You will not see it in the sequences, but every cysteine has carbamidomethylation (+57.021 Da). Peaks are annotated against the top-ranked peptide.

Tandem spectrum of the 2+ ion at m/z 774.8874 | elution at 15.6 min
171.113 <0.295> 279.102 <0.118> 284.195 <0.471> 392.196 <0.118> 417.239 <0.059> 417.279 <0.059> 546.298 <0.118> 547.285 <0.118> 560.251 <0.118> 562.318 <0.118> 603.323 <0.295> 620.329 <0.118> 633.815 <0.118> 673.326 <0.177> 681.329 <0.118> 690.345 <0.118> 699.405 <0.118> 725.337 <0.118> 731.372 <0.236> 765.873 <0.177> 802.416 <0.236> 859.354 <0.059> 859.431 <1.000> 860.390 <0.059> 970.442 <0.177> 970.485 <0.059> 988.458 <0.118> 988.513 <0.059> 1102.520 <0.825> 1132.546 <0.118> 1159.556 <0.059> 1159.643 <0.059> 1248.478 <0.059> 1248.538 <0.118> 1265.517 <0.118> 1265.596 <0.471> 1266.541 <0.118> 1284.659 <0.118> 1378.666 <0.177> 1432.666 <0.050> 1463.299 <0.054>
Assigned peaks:
* 417.239 = y3
* 546.298 = y4
* 603.323 = y5
* 731.372 = y6
* 802.416 = y7
* 859.431 = y8
* 988.458 = y9
* 1102.520 = y10
* 1265.596 = y11
* 1378.666 = y12
* 171.113 = b2
* 284.195 = b3
* 690.345 = b6
* 1132.546 = b11
* 970.442 = y9-H2O
* 1248.538 = y11-NH3
* 681.329 = y12-NH3^2
* 1432.666 = y13-NH3
* 673.326 = b6-NH3
* 765.873 = precursor-H2O^2
Suggested sequence: VALYNEGAQGEEIR (0.99)
Error: +1.5 ppm | Matched intensity: 73% | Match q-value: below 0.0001

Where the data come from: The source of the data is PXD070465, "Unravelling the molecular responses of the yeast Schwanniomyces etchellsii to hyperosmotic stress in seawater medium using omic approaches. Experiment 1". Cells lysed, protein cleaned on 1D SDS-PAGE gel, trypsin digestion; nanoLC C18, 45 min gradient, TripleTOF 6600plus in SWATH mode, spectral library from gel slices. Conditions of this sample: organism: Schwanniomyces etchellsii; strain: CECT 11406; material: yeast cells. Enzyme: trypsin. Instrument of acquisition: TripleTOF 6600+.